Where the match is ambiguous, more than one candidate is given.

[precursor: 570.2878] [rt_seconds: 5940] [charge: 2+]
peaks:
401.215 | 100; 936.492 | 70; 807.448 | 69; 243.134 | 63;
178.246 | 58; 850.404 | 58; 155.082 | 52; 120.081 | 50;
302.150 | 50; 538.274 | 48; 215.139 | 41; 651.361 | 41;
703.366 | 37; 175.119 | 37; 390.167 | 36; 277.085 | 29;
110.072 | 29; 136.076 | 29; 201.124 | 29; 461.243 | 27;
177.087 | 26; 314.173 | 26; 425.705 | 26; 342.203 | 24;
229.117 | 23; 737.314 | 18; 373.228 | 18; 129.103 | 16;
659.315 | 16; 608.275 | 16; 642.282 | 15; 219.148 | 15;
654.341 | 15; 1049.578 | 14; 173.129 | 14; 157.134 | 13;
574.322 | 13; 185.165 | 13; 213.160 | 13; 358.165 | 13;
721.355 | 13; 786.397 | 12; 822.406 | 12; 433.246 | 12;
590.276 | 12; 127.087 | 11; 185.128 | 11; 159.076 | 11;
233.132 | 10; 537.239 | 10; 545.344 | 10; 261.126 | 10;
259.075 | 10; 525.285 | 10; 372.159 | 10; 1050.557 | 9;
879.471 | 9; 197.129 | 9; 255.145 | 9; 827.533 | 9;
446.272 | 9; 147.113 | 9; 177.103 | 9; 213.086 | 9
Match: IEAFLEM[+15.9949]IAS 0.99
Molecular formula: C51H82N10O17S
Monoisotopic mass: 1138.5580 Da
Error: +2.7 ppm
Bonds covered: 7 of 9
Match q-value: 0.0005
Matched peaks:
imm(F)	120.08
y2-H2O	159.08
y2	177.09
a2	215.14
b2	243.13
b3	314.17
LEM[+15.9949]-H2O internal	372.16
LEM[+15.9949] internal	390.17
a4	433.25
b4	461.24
FLEM[+15.9949] internal	537.24
b5	574.32
b6	703.37
a7	822.41
b7	850.40

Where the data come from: The sample material stems from Moorella thermoacetica ATCC 39073. Cleavage enzyme: trypsin. Fragmentation by HCD; spectra measured on Orbitrap Fusion Lumos.